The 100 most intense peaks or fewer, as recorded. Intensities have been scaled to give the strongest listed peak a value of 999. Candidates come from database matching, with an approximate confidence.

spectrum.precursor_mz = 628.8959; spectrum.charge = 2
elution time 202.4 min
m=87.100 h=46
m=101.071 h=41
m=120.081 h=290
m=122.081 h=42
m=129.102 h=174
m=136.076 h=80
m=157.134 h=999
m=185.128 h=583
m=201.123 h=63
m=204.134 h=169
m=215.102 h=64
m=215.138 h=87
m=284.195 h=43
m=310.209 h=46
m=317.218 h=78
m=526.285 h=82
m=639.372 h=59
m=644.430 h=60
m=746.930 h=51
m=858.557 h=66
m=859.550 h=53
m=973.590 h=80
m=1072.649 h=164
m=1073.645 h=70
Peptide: AIVDTLLTIIGK
Assignment confidence: confident, 99%
Close rivals: none found
Precursor error: +1.7 ppm | Cleavages seen: 6 of 11 | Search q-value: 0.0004 | Stretches of unproven order: A1-I2, T5-L6, L7-I9, G11-K12
Assigned peaks:
129.102	y1-H2O
157.134	a2
185.128	b2
204.134	y2
215.102	VD internal
215.138	TL internal
284.195	b3
317.218	y3
644.430	y6
858.557	y8
973.590	y9
1072.649	y10
1073.645	y10 isotope

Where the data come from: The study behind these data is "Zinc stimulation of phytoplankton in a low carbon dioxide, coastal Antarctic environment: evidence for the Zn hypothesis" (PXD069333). Experimental condition: organism: marine phytoplankton community (marine metagenome); material: seawater particulate biomass on GFF filter; setting: coastal Antarctic surface ocean, shipboard incubation; treatment: iron. The digest was prepared with trypsin. The data come from Orbitrap Fusion.